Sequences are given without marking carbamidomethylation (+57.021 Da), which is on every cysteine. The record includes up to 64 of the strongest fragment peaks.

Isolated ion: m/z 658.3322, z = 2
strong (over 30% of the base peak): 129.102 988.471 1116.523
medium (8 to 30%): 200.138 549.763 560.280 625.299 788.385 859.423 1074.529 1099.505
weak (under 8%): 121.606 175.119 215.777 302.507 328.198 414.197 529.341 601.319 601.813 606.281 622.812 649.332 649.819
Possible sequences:
* AKQEAEVEQQR (very high, 99%)
Modifications: none | Formula: C53H90N18O21 | Explained intensity: 52% | Bonds covered: 7 of 10 | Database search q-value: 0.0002 | Measured neutral mass: 1314.650 Da | Order taken from the database: E6-V7, E8-Q10
Ion assignments: [(175.119, "y1"), (200.138, "b2"), (328.198, "b3"), (549.763, "y9-H2O(2+)"), (560.280, "y4"), (622.812, "y10(2+)"), (649.332, "precursor-H2O(2+)"), (649.819, "precursor-NH3(2+)"), (788.385, "y6"), (859.423, "y7"), (988.471, "y8"), (1099.505, "y9-NH3"), (1116.523, "y9")]

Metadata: The biological source of the sample is Nasonia vitripennis. Peptides were generated by digestion with trypsin. The experiment used Q Exactive HF as its mass spectrometer.